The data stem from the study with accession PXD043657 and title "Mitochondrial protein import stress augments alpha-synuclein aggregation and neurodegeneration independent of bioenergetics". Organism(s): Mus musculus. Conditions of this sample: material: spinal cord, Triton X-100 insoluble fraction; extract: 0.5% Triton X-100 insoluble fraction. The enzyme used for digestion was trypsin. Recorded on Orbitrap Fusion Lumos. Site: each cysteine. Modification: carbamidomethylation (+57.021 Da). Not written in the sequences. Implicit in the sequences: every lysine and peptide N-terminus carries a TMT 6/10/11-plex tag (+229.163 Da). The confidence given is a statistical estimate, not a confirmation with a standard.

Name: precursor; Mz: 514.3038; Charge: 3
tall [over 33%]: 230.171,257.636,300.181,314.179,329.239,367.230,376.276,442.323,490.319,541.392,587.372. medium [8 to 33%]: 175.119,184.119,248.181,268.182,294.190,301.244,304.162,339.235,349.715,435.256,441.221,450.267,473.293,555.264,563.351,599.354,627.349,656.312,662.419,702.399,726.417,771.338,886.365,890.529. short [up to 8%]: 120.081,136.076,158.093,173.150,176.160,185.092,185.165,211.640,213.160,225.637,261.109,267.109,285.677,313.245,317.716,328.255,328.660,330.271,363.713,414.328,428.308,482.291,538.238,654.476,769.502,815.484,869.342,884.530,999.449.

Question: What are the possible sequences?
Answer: HM(ox)LVLDPNK
Certainty: confident, 99%
Close rivals: n/a

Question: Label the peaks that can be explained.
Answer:
ion	m/z
b1^2	184.119
internal LV-CO	185.165
internal LV	213.160
whole tag	230.171
b2^2	257.636
y3-NH3^2	285.677
y3^2	294.190
b3^2	314.179
a1	339.235
b4^2	363.713
b1	367.230
y1	376.276
b2-CH4SO	450.267
y2-NH3	473.293
y2	490.319
b3-CH4SO	563.351
y3	587.372
a3	599.354
b3	627.349
b4-CH4SO	662.419
y4	702.399
b4	726.417
y5	815.484
b6-CH4SO	890.529